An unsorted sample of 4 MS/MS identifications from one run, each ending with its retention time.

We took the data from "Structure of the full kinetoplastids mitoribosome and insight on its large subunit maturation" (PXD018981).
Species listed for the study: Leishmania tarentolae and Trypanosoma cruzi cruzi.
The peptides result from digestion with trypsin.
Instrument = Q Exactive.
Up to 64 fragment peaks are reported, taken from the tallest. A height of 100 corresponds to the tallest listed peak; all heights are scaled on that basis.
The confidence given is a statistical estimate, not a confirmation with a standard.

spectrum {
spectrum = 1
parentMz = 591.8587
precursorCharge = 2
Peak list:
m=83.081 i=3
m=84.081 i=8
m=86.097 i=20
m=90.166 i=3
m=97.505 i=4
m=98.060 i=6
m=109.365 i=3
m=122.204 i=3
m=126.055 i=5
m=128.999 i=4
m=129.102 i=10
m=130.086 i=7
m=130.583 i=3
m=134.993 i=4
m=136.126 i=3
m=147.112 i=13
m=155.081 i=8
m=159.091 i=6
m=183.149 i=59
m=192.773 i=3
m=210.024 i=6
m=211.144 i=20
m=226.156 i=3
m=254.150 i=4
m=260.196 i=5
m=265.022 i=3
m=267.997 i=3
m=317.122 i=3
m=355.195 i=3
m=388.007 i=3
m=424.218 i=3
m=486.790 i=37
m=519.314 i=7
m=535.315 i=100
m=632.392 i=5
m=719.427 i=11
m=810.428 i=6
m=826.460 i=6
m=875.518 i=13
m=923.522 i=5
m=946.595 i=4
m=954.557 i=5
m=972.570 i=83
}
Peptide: LPPGVSLSTALK
Reliability: almost certain, 99%
Peak identities: 147.11 [y1]; 260.20 [y2]; 519.31 [y5]; 632.39 [y6]; 719.43 [y7]; 875.52 [y9]; 972.57 [y10]; 486.79 [y10^2]; 535.32 [y11^2]; 211.14 [b2]; 923.52 [b10]; 129.10 [y1-H2O]; 130.09 [y1-NH3]; 954.56 [y10-H2O]; 183.15 [a2]; 155.08 [internal-PG]; 254.15 [internal-PGV]; 84.08 [Imm-K-NH3]; 86.10 [Imm-L/I]
Elution time: 99.5 minutes

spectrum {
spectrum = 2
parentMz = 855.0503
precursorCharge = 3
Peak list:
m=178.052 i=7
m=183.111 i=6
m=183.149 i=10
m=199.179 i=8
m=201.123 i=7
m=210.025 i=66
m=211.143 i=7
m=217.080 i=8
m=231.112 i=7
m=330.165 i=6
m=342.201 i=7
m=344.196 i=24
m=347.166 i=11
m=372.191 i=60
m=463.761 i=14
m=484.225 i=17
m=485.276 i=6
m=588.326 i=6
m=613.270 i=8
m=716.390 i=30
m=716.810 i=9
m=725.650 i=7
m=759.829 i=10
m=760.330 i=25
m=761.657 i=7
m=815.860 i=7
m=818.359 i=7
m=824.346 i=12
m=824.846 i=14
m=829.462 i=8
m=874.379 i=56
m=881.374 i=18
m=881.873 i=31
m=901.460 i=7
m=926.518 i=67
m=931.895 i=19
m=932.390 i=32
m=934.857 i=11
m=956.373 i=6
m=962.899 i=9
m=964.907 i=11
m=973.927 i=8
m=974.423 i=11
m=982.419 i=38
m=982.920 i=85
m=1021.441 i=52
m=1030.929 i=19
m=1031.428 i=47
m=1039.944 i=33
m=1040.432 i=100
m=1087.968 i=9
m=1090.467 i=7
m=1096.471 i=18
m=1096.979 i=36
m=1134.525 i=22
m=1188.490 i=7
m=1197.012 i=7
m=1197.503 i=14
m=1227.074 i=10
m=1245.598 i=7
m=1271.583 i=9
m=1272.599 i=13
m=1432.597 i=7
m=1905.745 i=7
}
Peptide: [Gln->pyro-Glu]-QFILDTTNESC[Carbamidomethyl]HLFGGFEHGDR
Reliability: almost certain, 99%
Peak identities: 347.17 [y3]; 484.23 [y4]; 613.27 [y5]; 760.33 [y6]; 874.38 [y8]; 1021.44 [y9]; 1134.53 [y10]; 1271.58 [y11]; 759.83 [y13^2]; 824.35 [y14^2]; 881.37 [y15^2]; 931.90 [y16^2]; 982.42 [y17^2]; 1039.94 [y18^2]; 1096.47 [y19^2]; 372.19 [b3]; 485.28 [b4]; 1030.93 [y18-H2O^2]; 1031.43 [y18-NH3^2]; 1087.97 [y19-NH3^2]; 231.11 [a2]; 344.20 [a3]; 217.08 [internal-DT]; 330.17 [internal-LDT]; 342.20 [internal-ILD]; 824.85 [y14^2 isotope]; 881.87 [y15^2 isotope]; 932.39 [y16^2 isotope]; 982.92 [y17^2 isotope]; 1096.98 [y19^2 isotope]
Elution time: 133.8 minutes

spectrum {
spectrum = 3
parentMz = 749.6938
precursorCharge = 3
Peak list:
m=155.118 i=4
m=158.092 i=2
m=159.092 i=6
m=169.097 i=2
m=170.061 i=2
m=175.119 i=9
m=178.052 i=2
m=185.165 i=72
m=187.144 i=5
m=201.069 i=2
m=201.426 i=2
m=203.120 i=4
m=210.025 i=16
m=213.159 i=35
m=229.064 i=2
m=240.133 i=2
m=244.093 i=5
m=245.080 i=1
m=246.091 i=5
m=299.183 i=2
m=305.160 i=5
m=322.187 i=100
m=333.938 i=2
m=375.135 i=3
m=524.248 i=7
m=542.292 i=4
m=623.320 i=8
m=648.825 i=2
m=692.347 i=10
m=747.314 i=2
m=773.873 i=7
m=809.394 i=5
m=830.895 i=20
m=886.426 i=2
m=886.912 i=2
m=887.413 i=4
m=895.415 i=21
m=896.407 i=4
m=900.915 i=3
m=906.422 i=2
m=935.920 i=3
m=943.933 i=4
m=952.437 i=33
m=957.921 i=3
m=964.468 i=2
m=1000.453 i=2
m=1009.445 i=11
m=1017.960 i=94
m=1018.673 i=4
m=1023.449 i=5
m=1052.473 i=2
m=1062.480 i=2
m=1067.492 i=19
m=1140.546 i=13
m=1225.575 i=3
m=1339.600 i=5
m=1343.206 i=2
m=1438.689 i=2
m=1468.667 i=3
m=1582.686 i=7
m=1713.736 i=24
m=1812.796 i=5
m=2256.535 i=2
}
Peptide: IVMNENYSRPSFWVSDFR
Reliability: almost certain, 99%
Peak identities: 175.12 [y1]; 322.19 [y2]; 524.25 [y4]; 623.32 [y5]; 809.39 [y6]; 1140.55 [y9]; 648.83 [y10^2]; 692.35 [y11^2]; 773.87 [y12^2]; 830.90 [y13^2]; 895.42 [y14^2]; 952.44 [y15^2]; 1017.96 [y16^2]; 1067.49 [y17^2]; 213.16 [b2]; 1438.69 [b12]; 158.09 [y1-NH3]; 305.16 [y2-NH3]; 886.91 [y14-NH3^2]; 943.93 [y15-NH3^2]; 1009.45 [y16-NH3^2]; 185.17 [a2]; 244.09 [internal-NE]; 246.09 [internal-MN]; 375.14 [internal-MNE]; 159.09 [Imm-W]; 887.41 [y14-NH3^2 isotope]
Elution time: 130.0 minutes

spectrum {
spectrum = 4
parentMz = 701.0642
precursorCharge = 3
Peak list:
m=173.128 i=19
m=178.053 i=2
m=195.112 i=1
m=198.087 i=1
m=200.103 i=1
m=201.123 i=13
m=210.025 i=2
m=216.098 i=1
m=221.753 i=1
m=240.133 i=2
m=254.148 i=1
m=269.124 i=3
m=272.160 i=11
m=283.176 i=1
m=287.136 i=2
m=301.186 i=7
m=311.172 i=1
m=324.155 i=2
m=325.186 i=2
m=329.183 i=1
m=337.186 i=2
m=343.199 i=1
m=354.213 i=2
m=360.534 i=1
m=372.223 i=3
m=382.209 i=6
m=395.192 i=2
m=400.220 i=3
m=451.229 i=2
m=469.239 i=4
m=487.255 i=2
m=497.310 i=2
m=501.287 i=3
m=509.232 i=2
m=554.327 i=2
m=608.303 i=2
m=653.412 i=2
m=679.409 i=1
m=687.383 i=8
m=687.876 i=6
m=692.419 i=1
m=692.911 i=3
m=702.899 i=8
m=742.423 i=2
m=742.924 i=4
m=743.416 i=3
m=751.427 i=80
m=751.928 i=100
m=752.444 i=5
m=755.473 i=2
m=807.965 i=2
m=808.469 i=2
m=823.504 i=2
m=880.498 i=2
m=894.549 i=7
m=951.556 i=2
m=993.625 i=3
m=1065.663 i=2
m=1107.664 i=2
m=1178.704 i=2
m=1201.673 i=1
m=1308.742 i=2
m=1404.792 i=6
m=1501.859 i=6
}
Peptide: SIAAGSLPPEANVAAVRPVPGK
Reliability: almost certain, 99%
Peak identities: 301.19 [y3]; 497.31 [y5]; 653.41 [y6]; 823.50 [y8]; 894.55 [y9]; 993.63 [y10]; 1107.66 [y11]; 554.33 [y11^2]; 1178.70 [y12]; 1404.79 [y14]; 702.90 [y14^2]; 1501.86 [y15]; 751.43 [y15^2]; 807.97 [y16^2]; 201.12 [b2]; 272.16 [b3]; 343.20 [b4]; 400.22 [b5]; 487.26 [b6]; 283.18 [y3-H2O]; 742.42 [y15-H2O^2]; 742.92 [y15-NH3^2]; 254.15 [b3-H2O]; 325.19 [b4-H2O]; 382.21 [b5-H2O]; 469.24 [b6-H2O]; 173.13 [a2]; 372.22 [a5]; 195.11 [internal-PP]; 198.09 [internal-AGS-H2O]; 200.10 [internal-AAG]; 216.10 [internal-AGS]; 287.14 [internal-AAGS]; 324.16 [internal-PPE]; 329.18 [internal-AGSL]; 395.19 [internal-PPEA]; 509.23 [internal-PPEAN]; 608.30 [internal-PPEANV]; 751.93 [y15^2 isotope]; 808.47 [y16^2 isotope]
Elution time: 93.4 minutes